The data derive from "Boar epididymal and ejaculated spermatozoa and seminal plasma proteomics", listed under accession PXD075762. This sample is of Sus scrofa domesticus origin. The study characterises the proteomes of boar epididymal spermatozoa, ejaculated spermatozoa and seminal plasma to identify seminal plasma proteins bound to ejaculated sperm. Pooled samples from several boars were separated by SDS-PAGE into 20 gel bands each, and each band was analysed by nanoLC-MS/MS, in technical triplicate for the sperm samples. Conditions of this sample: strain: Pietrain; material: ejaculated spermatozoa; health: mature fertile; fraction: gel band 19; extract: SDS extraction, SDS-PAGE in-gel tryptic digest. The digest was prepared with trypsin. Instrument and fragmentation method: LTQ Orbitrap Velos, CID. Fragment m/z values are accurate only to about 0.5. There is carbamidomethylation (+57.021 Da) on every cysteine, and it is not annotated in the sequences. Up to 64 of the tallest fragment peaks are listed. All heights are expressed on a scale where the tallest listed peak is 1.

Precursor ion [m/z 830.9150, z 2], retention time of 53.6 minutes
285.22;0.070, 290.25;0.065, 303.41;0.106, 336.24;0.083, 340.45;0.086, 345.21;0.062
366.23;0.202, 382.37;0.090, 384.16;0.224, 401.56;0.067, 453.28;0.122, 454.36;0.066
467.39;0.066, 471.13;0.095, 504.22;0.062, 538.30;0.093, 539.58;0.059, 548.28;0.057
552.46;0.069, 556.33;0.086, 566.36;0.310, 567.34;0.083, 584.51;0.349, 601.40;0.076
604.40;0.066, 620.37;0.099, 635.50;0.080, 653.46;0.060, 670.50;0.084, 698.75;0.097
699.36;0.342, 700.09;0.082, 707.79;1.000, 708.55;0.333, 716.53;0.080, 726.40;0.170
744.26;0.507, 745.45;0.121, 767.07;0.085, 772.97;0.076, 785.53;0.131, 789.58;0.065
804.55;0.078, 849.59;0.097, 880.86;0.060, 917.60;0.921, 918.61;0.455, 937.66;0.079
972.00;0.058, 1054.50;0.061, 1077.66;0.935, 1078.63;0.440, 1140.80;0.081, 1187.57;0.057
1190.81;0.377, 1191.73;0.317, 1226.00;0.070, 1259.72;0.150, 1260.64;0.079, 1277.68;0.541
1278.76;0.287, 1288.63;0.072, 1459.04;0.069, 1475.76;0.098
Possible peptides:
  VFHSLCPISW[+31.9898]VQR 85%
Modifications: dioxidation on W10
Mass error: -2.2 ppm
Share of listed intensity explained: 69%
Bond coverage: 7 of 12
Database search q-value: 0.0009
Species: Sus scrofa
Measured neutral mass: 1659.815 Da
Stretches of unproven order: V1-H3, P7-S9, Q12-R13
Explained peaks: {"285.22": "y2-H2O", "303.41": "y2", "366.23": "b3-H2O", "384.16": "b3", "453.28": "b4-H2O", "471.13": "b4", "539.58": "y8++", "556.33": "a5", "566.36": "b5-H2O", "567.34": "b5-H2O iso1", "584.51": "b5", "620.37": "y4", "707.79": "y11++ or y5", "716.53": "a6", "726.40": "b6-H2O", "744.26": "b12++ or b6", "917.60": "y7", "918.61": "y7 iso1", "1077.66": "y8", "1078.63": "y8 iso1", "1190.81": "y9", "1191.73": "y9 iso1", "1259.72": "b10", "1277.68": "y10", "1278.76": "y10 iso1"}